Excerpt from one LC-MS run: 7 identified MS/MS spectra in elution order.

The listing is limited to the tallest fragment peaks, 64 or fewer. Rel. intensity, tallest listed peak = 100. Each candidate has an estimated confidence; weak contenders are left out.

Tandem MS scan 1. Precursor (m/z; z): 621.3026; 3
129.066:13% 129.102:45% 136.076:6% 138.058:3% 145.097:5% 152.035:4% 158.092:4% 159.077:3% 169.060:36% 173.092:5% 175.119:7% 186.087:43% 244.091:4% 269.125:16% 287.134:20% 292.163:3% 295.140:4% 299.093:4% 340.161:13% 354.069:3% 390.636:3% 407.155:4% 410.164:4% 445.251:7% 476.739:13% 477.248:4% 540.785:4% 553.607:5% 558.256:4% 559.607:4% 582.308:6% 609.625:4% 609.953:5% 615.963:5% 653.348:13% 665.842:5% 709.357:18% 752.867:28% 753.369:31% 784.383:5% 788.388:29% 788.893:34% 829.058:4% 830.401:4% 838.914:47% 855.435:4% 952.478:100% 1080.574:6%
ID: GQTASSSYKPAMAHNGVR - secure, 99%
Calculated mass: 1860.8901 Da; Order taken from the database: G1-Q2, S7-Y8, N15-V17
What each peak is: Imm-Y = 136.08, int(TA-CO) = 145.10, a(2) = 158.09, int(AS) = 159.08, b(2)-NH3 = 169.06, int(TA) = 173.09, y(1) = 175.12, b(2) = 186.09, b(3)-H2O = 269.13, b(3) = 287.13, int(YK) = 292.16, b(4)-H2O = 340.16, y(4) = 445.25, y(9)²⁺ = 476.74, y(10)²⁺ = 540.79, y(16)³⁺ = 559.61, y(5) = 582.31, y(6) = 653.35, y(12)²⁺ = 665.84, y(13)²⁺ = 709.36, y(14)²⁺ = 752.87, y(14)²⁺ M+1 = 753.37, y(7) = 784.38, y(15)²⁺ = 788.39, y(15)²⁺ M+1 = 788.89, y(16)-NH3²⁺ = 830.40, y(16)²⁺ = 838.91, y(8) = 855.44, y(9) = 952.48, y(10) = 1080.57

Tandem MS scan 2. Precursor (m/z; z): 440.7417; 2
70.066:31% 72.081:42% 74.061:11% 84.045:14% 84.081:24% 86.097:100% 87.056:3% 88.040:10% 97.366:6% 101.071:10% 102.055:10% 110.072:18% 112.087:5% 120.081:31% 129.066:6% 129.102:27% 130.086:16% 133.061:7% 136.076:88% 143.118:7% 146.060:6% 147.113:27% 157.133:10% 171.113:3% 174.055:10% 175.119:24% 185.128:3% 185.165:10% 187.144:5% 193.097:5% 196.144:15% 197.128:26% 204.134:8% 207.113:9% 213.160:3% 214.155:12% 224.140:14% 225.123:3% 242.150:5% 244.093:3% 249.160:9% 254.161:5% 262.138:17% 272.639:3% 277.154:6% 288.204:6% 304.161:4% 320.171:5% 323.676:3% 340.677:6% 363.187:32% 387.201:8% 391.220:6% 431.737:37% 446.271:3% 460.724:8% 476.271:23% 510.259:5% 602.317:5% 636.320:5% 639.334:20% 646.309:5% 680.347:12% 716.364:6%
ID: QLYLTDK - secure, 99%
Calculated mass: 879.4702 Da; Order taken from the database: Q1-L2
What each peak is: Imm-T = 74.06, Imm-Q-NH3 = 84.05, Imm-K-NH3 = 84.08, Imm-L/I = 86.10, Imm-D = 88.04, a(1) = 101.07, y(1)-H2O = 129.10, y(1)-NH3 = 130.09, Imm-Y = 136.08, y(1) = 147.11, a(2) = 214.16, b(2)-H2O = 224.14, b(2)-NH3 = 225.12, b(2) = 242.15, int(LY-CO) = 249.16, y(2) = 262.14, int(LY) = 277.15, y(5)²⁺ = 320.17, y(3) = 363.19, b(3)-H2O = 387.20, p-H2O²⁺ = 431.74, y(4) = 476.27, b(5)-NH3 = 602.32, y(5) = 639.33, b(6)-H2O = 716.36

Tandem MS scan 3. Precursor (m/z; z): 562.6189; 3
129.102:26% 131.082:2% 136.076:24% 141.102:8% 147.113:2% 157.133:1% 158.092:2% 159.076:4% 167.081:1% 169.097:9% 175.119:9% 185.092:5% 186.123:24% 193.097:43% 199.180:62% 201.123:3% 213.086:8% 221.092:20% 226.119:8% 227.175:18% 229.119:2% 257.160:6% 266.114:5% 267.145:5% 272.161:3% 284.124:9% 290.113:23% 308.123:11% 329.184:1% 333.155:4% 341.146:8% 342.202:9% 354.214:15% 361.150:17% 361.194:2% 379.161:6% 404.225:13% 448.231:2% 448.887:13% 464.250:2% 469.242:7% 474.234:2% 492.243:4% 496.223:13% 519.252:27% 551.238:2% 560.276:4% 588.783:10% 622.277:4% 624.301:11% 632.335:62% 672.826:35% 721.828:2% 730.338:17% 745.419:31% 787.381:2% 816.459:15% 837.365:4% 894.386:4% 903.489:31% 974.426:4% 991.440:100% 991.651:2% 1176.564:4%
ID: IIDPAGKPGSQACSWR - probable, 90%
What each peak is: y(1)-NH3 = 158.09, y(1) = 175.12, a(2) = 199.18, int(PAG) = 226.12, b(2) = 227.18, int(AGK) = 257.16, int(DPA) = 284.12, int(DPAG) = 341.15, b(3) = 342.20, int(PAGK) = 354.21, y(2) = 361.19, y(3) = 448.23, y(13)³⁺ = 448.89, y(9)²⁺ = 496.22, y(4) = 551.24, y(10)²⁺ = 560.28, y(11)²⁺ = 588.78, y(5) = 622.28, y(12)²⁺ = 624.30, y(13)²⁺ = 672.83, y(14)-NH3²⁺ = 721.83, y(14)²⁺ = 730.34, y(7) = 837.37, y(8) = 894.39, y(9) = 991.44, y(11) = 1176.56

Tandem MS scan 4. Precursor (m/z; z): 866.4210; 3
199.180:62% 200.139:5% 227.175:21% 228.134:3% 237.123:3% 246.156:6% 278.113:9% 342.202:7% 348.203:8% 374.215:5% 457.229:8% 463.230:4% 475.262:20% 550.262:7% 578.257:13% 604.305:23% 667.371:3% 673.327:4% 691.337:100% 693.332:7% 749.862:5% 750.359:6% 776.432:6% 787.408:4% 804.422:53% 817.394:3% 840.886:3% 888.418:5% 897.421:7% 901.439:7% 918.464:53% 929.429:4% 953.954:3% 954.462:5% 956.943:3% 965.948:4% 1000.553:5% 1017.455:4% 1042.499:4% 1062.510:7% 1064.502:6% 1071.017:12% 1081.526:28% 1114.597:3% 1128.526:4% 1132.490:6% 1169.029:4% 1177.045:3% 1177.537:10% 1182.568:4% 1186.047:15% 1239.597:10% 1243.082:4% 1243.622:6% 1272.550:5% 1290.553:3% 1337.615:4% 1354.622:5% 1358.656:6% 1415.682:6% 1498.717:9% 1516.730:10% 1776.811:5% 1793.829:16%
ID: LIDDPLHPVNEDGTYNLSETQAR - secure, 99%
Calculated mass: 2596.2405 Da; Order taken from the database: P5-L6, P8-V9, A22-R23
What each peak is: a(2) = 199.18, int(NL-CO) = 200.14, b(2) = 227.18, int(NL) = 228.13, y(2) = 246.16, int(YN) = 278.11, b(3) = 342.20, int(PLH) = 348.20, y(3) = 374.22, b(4) = 457.23, int(DPLH) = 463.23, y(4) = 475.26, y(5) = 604.31, b(6) = 667.37, y(6)-H2O = 673.33, y(6) = 691.34, b(14)-H2O²⁺ = 749.86, b(14)-NH3²⁺ = 750.36, a(7) = 776.43, b(7) = 804.42, b(16)-H2O²⁺ = 888.42, b(16)²⁺ = 897.42, y(8)-NH3 = 901.44, y(8) = 918.46, b(17)²⁺ = 953.95, b(17)²⁺ M+1 = 954.46, y(17)-H2O²⁺ = 956.94, y(17)²⁺ = 965.95, b(9) = 1000.55, y(19)-NH3²⁺ = 1062.51, y(9)-NH3 = 1064.50, y(19)²⁺ = 1071.02, y(9) = 1081.53, b(10) = 1114.60, y(20)²⁺ = 1128.53, y(21)-H2O²⁺ = 1177.05, y(21)-NH3²⁺ = 1177.54, y(10) = 1182.57, y(21)²⁺ = 1186.05, y(11) = 1239.60, b(11) = 1243.62, y(12) = 1354.62, b(12) = 1358.66, b(13) = 1415.68, b(14)-H2O = 1498.72, b(14) = 1516.73, b(16)-NH3 = 1776.81, b(16) = 1793.83

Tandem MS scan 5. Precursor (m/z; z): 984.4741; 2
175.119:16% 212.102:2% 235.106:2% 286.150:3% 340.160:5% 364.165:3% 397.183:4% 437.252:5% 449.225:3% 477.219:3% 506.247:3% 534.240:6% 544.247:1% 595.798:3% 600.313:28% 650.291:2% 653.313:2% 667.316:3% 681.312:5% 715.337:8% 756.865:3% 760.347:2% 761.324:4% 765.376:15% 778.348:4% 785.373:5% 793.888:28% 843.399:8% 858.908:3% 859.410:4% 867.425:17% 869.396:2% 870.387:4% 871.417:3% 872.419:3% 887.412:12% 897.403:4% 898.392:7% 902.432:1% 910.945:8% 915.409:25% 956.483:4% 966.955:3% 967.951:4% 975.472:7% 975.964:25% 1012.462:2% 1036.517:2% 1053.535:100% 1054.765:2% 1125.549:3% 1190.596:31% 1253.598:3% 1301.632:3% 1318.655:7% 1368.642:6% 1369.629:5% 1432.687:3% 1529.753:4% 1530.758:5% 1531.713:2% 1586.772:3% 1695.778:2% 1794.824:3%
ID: FSFGPNQHPIQDYYVR - secure, 99%
Calculated mass: 1966.9326 Da; Order taken from the database: Y14-V15
What each peak is: y(1) = 175.12, int(PN) = 212.10, b(2) = 235.11, int(PNQ) = 340.16, b(3)-H2O = 364.17, int(GPNQ) = 397.18, y(3) = 437.25, int(PNQH) = 477.22, y(9)²⁺ = 595.80, y(4) = 600.31, b(6) = 650.29, y(5) = 715.34, y(12)-NH3²⁺ = 756.87, b(7)-H2O = 760.35, b(7)-NH3 = 761.32, y(12)²⁺ = 765.38, b(7) = 778.35, y(13)-NH3²⁺ = 785.37, y(13)²⁺ = 793.89, y(6) = 843.40, y(14)-NH3²⁺ = 858.91, y(14)-NH3²⁺ M+1 = 859.41, y(14)²⁺ = 867.43, a(8) = 887.41, b(15)²⁺ = 897.40, b(8)-NH3 = 898.39, y(15)-NH3²⁺ = 902.43, y(15)²⁺ = 910.95, b(8) = 915.41, y(7) = 956.48, p-H2O²⁺ = 975.47, p-NH3²⁺ = 975.96, b(9) = 1012.46, y(8)-NH3 = 1036.52, y(8) = 1053.54, b(10) = 1125.55, y(9) = 1190.60, b(11) = 1253.60, y(10)-NH3 = 1301.63, y(10) = 1318.66, b(12) = 1368.64, y(11) = 1432.69, y(12) = 1529.75, y(12) M+1 = 1530.76, b(13) = 1531.71, y(13) = 1586.77

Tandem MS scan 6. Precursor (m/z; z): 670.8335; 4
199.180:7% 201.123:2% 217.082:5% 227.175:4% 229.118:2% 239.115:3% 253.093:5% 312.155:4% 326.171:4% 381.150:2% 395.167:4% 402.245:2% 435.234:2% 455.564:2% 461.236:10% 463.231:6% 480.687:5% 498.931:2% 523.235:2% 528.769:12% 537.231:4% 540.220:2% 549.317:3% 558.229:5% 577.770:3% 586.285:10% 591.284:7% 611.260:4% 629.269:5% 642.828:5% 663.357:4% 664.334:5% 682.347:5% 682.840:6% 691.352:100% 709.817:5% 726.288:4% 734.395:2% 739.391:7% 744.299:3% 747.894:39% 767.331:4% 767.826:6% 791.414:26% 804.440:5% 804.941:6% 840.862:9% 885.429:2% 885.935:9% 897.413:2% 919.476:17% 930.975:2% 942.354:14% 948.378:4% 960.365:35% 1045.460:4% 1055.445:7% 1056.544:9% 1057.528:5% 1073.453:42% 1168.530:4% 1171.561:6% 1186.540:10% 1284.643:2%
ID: EAGHYADTDLILPIDHQGANFQVR - secure, 99%
Calculated mass: 2679.3041 Da; Order taken from the database: E1-H4, T8-D9, Q22-R24
What each peak is: int(LI-CO) = 199.18, int(DL-CO) = 201.12, int(DT) = 217.08, int(LI) = 227.18, int(DL) = 229.12, int(DH) = 253.09, int(PID) = 326.17, int(DHQ) = 381.15, b(4) = 395.17, y(3) = 402.25, y(12)³⁺ = 461.24, int(PIDH) = 463.23, b(9)²⁺ = 480.69, y(13)³⁺ = 498.93, y(9)²⁺ = 528.77, b(10)²⁺ = 537.23, b(5)-H2O = 540.22, y(4) = 549.32, b(5) = 558.23, y(10)-NH3²⁺ = 577.77, y(10)²⁺ = 586.29, int(PIDHQ) = 591.28, b(6)-H2O = 611.26, b(6) = 629.27, y(11)²⁺ = 642.83, y(5) = 663.36, y(12)-H2O²⁺ = 682.35, y(12)-NH3²⁺ = 682.84, y(12)²⁺ = 691.35, b(7)-H2O = 726.29, y(6) = 734.40, b(7) = 744.30, y(13)²⁺ = 747.89, y(7) = 791.41, y(14)²⁺ = 804.44, y(14)²⁺ M+1 = 804.94, y(8) = 919.48, b(9)-H2O = 942.35, b(9) = 960.37, a(10) = 1045.46, b(10)-H2O = 1055.45, y(9) = 1056.54, b(10) = 1073.45, b(11)-H2O = 1168.53, y(10) = 1171.56, b(11) = 1186.54, y(11) = 1284.64

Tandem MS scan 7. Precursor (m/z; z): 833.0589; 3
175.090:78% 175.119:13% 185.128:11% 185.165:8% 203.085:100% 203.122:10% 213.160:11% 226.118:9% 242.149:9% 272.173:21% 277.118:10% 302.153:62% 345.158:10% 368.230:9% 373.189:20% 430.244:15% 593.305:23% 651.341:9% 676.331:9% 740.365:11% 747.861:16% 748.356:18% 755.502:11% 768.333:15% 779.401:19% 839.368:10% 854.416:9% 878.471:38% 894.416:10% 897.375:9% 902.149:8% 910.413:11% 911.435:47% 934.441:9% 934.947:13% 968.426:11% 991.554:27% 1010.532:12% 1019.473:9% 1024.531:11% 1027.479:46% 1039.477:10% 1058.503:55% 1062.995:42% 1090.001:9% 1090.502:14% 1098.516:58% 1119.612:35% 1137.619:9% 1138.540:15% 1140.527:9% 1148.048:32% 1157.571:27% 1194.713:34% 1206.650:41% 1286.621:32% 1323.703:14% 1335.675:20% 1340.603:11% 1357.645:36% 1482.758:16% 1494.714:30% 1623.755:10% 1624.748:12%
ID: AMVAAGEMLEHAEVFGNFYGTPR - secure, 99%
Calculated mass: 2496.1566 Da; Order taken from the database: A1-M2, G6-E7, M8-L9
What each peak is: a(2) = 175.09, y(1) = 175.12, b(2) = 203.09, int(VAA) = 242.15, y(2) = 272.17, b(3) = 302.15, b(4) = 373.19, y(4) = 430.24, y(5) = 593.31, y(6) = 740.37, y(13)²⁺ = 747.86, y(7) = 854.42, y(8)-NH3 = 894.42, y(8) = 911.44, y(16)²⁺ = 934.44, y(16)²⁺ M+1 = 934.95, y(18)²⁺ = 1027.48, y(9) = 1058.50, b(20)²⁺ = 1063.00, y(20)-NH3²⁺ = 1090.00, y(20)-NH3²⁺ M+1 = 1090.50, y(20)²⁺ = 1098.52, b(11) = 1140.53, y(21)²⁺ = 1148.05, y(10) = 1157.57, y(11) = 1286.62, b(13) = 1340.60, y(12) = 1357.65, y(13) = 1494.71, y(14) = 1623.76, y(14) M+1 = 1624.75
Apparently also in the isolation window: AIFESGAIVQYLAER (2+), giving b(2) = 185.13, b(7) = 676.33, y(6) = 779.40, y(7) = 878.47, y(8) = 991.55, y(10) = 1119.61, y(11) = 1206.65, y(13) = 1482.76

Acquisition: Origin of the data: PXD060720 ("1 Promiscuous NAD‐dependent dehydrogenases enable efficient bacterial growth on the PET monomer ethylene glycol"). The sample under study is from Paracoccus denitrificans SD1. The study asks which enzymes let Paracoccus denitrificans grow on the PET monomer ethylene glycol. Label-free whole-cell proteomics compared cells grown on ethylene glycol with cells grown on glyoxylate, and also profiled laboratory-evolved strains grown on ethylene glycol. The sample: material: cells. Protease used: trypsin. Mass spectrometer: Orbitrap Exploris 480. Fragmentation method: HCD.